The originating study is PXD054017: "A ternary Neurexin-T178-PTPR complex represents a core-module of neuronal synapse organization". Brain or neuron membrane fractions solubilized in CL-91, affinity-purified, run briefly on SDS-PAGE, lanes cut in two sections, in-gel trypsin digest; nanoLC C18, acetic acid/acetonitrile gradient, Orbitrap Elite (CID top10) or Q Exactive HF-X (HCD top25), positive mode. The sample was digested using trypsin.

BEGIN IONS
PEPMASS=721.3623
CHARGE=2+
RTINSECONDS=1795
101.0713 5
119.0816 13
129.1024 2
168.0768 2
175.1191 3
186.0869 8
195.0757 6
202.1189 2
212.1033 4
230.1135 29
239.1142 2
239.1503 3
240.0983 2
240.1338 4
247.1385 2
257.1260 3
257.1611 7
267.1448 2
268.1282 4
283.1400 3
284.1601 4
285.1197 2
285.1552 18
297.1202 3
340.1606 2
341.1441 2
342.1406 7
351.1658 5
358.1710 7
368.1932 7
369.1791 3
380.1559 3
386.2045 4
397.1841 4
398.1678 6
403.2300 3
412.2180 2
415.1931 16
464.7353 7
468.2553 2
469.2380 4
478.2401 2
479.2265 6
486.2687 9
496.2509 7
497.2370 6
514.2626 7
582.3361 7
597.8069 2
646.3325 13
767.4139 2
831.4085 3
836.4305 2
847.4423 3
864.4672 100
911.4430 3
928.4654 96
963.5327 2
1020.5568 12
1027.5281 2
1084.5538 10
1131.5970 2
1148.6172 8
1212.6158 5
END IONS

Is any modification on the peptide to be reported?
Yes, oxidation on M10.

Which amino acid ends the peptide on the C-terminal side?
That is arginine (R).

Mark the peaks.
101.0713 is Imm-Q | 175.1191 is y1 | 186.0869 is internal QG | 202.1189 is a2 | 212.1033 is b2-H2O | 230.1135 is b2 | 257.1260 is internal QQ | 283.1400 is internal PGQ | 285.1552 is internal QGV | 340.1606 is b3-H2O | 341.1441 is b3-NH3 | 358.1710 is b3 | 397.1841 is b4-H2O | 398.1678 is b4-NH3 | 415.1931 is b4 | 464.7353 is y8^2 | 486.2687 is a5 | 496.2509 is b5-H2O | 497.2370 is b5-NH3 | 514.2626 is b5 | 582.3361 is y5-CH4SO | 646.3325 is y5 | 767.4139 is y7-CH4SO | 831.4085 is y7 | 864.4672 is y8-CH4SO | 911.4430 is y8-NH3 | 928.4654 is y8 | 963.5327 is y9-CH4SO | 1020.5568 is y10-CH4SO | 1027.5281 is y9 | 1084.5538 is y10 | 1148.6172 is y11-CH4SO | 1212.6158 is y11

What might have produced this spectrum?
* TQQGVPGQPM[Oxidation]NLR, probability 0.99

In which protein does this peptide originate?
Receptor-type tyrosine-protein phosphatase S (Ptprs, B0V2N1, Mus musculus), residues 507 to 519 (not unique: other genes encoding it, 4).